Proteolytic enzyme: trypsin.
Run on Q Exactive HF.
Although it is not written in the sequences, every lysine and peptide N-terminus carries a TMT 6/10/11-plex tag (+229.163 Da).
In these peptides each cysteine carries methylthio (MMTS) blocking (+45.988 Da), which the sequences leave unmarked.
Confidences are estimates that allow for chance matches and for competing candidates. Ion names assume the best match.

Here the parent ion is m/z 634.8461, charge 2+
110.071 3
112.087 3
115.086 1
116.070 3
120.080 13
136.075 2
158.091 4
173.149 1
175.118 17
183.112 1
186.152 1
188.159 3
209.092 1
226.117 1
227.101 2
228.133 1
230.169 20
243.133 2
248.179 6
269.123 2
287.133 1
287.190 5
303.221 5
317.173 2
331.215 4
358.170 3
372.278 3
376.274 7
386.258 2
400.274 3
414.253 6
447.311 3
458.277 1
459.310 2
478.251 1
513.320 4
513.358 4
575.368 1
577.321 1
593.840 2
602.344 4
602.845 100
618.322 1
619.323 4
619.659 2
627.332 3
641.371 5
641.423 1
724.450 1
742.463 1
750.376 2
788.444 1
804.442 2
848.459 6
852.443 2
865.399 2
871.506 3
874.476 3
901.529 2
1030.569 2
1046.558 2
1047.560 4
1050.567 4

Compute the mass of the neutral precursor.
1267.678 Da, from (m/z − 1.00728) × 2.

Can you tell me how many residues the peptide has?
Its length is 8 residues.

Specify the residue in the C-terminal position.
R = arginine.

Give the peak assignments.
ion	m/z
y1	175.118
b1	331.215
b2	478.251
b3	577.321
b5	852.443
y1-NH3	158.091
y2-NH3	287.133
y7-CH4SO	874.476
b2-CH4SO	414.253
b3-CH4SO	513.320
b5-CH4SO	788.444
b6-CH4SO	901.529
b7-CH4SO	1030.569
a1	303.221
parent-CH4SO++	602.845
imm R-NH3	112.087
imm F	120.080
whole tag	230.169

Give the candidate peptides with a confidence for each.
TM(ox)VQFLER
Confidence: 99%
Also possible: none

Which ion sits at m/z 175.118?
The ion y1 accounts for m/z 175.118: the last residue (R), charge 1+.